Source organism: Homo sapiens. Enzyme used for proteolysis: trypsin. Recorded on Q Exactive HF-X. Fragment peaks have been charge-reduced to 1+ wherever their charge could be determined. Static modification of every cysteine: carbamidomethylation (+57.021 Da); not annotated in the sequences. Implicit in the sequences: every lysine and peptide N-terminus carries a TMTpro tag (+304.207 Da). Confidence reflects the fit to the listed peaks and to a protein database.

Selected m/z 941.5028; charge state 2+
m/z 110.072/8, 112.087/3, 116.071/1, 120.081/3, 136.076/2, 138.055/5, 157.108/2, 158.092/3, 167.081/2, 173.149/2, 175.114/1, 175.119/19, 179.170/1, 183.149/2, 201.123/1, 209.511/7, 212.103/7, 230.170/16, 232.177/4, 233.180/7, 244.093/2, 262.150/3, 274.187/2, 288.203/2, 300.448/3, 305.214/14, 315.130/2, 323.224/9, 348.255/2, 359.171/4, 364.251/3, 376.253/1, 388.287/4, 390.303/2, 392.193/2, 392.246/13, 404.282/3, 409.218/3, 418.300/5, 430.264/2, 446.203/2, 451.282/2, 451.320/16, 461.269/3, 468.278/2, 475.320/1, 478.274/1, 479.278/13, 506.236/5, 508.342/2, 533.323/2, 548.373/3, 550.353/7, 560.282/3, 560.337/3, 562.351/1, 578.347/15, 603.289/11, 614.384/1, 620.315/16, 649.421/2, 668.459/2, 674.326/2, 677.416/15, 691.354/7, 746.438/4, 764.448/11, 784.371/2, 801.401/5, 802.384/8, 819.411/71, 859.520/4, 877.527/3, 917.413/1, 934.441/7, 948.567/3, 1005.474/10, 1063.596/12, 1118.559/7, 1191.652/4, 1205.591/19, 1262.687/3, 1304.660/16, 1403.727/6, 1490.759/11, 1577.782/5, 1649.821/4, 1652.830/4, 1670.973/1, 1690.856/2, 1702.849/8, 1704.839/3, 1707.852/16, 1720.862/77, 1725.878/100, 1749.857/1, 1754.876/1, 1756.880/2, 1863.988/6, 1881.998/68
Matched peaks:
y1 +R	175.119
y2 +S	262.150
y3 +F	409.218
y5 +PN	620.315
y6 +A	691.354
y7 +Q	819.411
y8 +D	934.441
y9 +A	1005.474
y10 +L	1118.559
y11 +S	1205.591
y12 +V	1304.660
y13 +V	1403.727
y14 +S	1490.759
b1 +S	392.246
b2 +S	479.278
b3 +V	578.347
b4 +V	677.416
b5 +S	764.448
b6 +L	877.527
b7 +A	948.567
b8 +D	1063.596
b9 +Q	1191.652
b10 +A	1262.687
y1-H2O	157.108
y1-NH3	158.092
y3-NH3	392.193
y4-NH3	506.236
y6-NH3	674.326
y7-H2O	801.401
y7-NH3	802.384
y8-NH3	917.413
b2-H2O	461.269
b3-H2O	560.337
b5-H2O	746.438
b6-H2O	859.520
b14-NH3	1690.856
a1	364.251
a2	451.282
a3	550.353
a4	649.421
prec	1881.998
internal SL	201.123
internal PN	212.103
internal DQ	244.093
internal ADQ	315.130
internal PNF	359.171
internal PNFS	446.203
imm. R-NH3	112.087
imm. F	120.081
intact tag	305.214
What it could be: {"SSVVSLADQAPNFSR": "99%"}
Molecular formula: C75[13C]7H133N21[15N]2O27
Monoisotopic mass: 1880.9917 Da
Error: -0.3 ppm
Cleavages seen: 13 of 14
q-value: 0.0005
From protein: Coiled-coil domain-containing protein 141 (CCDC141, Q6ZP82)
Protein positions: 1399-1413